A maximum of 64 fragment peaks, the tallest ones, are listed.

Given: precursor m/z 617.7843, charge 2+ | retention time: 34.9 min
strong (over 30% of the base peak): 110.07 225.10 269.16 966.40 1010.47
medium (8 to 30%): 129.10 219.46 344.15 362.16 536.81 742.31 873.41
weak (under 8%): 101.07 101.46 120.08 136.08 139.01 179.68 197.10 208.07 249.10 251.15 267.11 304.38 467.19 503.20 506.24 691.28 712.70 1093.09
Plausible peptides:
#1 SHHEAEFQHL, probability 90%
Modifications: none; Chemical formula: C54H75N17O17; Calculated monoisotopic mass: 1233.5527 Da; Precursor error: +1.1 ppm; Explained intensity: 76%; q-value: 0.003
Labelled peaks:
101.07	imm. Q
110.07	imm. H
120.08	imm. F
197.10	a2
225.10	b2
249.10	internal-HE-H2O
251.15	y2-H2O
267.11	internal-HE
269.16	y2
344.15	b3-H2O
362.16	b3
467.19	internal-HEAE
691.28	b6
873.41	y7
966.40	b8
1010.47	y8

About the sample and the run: The sample under study is from Homo sapiens. Experimental condition: extract: MHC class I immunoprecipitated peptides. Was there a digestion step? No, the peptides were measured without protease treatment. The instrument in this experiment was orbitrap.